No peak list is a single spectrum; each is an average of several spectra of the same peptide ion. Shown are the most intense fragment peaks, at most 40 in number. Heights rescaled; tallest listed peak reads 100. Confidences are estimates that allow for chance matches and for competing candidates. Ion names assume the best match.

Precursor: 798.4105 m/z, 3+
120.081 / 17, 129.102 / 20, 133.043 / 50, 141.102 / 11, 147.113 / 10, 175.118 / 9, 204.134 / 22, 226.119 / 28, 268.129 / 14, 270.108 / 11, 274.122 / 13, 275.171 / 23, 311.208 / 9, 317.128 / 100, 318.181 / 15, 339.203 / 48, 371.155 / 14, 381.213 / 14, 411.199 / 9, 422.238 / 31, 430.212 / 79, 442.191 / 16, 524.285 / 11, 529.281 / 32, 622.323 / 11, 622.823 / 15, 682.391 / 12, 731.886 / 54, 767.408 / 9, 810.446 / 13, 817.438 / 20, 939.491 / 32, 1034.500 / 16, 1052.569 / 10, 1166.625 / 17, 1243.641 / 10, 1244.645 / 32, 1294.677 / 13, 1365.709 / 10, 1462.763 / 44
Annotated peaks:
| m/z | ion |
|---|---|
| 147.113 | y1 |
| 204.134 | y2 |
| 275.171 | y3 |
| 422.238 | y4 |
| 682.391 | y6 |
| 810.446 | y7 |
| 939.491 | y8 |
| 1052.569 | y9 |
| 1166.625 | y10 |
| 1294.677 | y12 |
| 1365.709 | y13 |
| 1462.763 | y14 |
| 731.886 | y14^2 |
| 767.408 | y15^2 |
| 129.102 | y1-H2O |
| 226.119 | PAG internal |
| 411.199 | PAGAN internal |
| 524.285 | PAGANI internal |
| 120.081 | imm(F) |
Leading candidate: LC(carb)LVTDATAPAGANIEQFIFAGK
Match probability: 99%
Modifications: carbamylation on C2 | Explained intensity: 42% | Backbone bonds with an ion: 13 of 22 | Source protein: N-acetylglucosamine-6-phosphate deacetylase (nagA, P0AF18) | Position in protein: 268-290 | Order not shown by the fragments: L1-T8, G12-A13, F18-I19

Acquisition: Species sampled: Escherichia coli. Tandem mass spectra were obtained by HCD.